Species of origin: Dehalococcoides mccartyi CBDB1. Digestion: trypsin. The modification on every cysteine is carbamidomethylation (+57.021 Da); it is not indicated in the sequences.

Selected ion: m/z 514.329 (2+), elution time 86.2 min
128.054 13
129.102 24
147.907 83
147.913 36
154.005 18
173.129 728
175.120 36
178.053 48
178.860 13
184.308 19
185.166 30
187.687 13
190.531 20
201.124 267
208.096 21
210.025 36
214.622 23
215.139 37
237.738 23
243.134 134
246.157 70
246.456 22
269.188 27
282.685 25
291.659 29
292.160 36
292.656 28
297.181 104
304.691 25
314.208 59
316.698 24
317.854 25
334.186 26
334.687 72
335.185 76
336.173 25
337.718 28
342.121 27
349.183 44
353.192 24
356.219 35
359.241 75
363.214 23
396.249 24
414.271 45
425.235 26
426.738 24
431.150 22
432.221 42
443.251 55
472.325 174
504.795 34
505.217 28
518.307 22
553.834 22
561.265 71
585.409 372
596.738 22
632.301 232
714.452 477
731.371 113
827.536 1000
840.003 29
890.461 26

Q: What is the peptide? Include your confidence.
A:
1. TVIELLLAR (prob. 0.99)

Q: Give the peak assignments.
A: {"173.129": "a2", "175.120": "y1", "201.124": "b2", "215.139": "internal IE-CO", "243.134": "internal IE", "246.157": "y2", "314.208": "b3", "356.219": "internal IEL", "359.241": "y3", "414.271": "y7^2+", "443.251": "b4", "472.325": "y4", "585.409": "y5", "714.452": "y6", "827.536": "y7"}